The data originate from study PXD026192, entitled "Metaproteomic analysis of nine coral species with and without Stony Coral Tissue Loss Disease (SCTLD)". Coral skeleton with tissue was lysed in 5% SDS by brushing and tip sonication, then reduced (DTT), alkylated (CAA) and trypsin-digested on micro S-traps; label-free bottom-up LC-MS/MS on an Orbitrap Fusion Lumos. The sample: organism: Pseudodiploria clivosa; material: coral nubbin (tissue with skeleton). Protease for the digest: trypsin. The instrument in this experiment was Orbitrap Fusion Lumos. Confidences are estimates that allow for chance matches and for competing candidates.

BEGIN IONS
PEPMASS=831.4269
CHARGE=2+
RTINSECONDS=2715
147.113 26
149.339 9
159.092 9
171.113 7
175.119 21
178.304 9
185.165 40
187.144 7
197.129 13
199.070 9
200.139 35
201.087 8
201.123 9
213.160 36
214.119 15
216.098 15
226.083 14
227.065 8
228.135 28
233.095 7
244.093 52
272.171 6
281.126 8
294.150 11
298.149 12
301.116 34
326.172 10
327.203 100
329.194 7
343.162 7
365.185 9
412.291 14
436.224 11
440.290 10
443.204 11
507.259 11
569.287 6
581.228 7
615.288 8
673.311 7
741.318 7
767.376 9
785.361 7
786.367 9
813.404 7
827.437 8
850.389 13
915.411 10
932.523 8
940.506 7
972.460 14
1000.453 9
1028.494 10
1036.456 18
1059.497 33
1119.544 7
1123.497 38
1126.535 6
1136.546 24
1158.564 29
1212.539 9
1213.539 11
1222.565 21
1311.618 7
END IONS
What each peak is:
m/z 147.113: y1+
m/z 294.150: y2+
m/z 365.185: y3+
m/z 436.224: y4+
m/z 507.259: y5+
m/z 850.389: y8+
m/z 1036.456: y10+
m/z 1123.497: y11+
m/z 1222.565: y12+
m/z 213.160: b2+
m/z 327.203: b3+
m/z 440.290: b4+
m/z 972.460: y10-CH4SO+
m/z 1059.497: y11-CH4SO+
m/z 1158.564: y12-CH4SO+
m/z 185.165: a2+
m/z 412.291: a4+
m/z 214.119: internal AAA
Best candidate: IVNIVSGELN(deam)N(deam)AAAM(ox)K
Reliability: 95%
Modified residues: deamidation on N10, deamidation on N11 and oxidation on M15 | Chemical formula: C70H120N18O26S | Mass error: +3.0 ppm | Matched intensity: 46% | Backbone bonds with an ion: 11 of 15 | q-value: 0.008 | Stretches of unproven order: I1-V2, G7-E8, L9-N11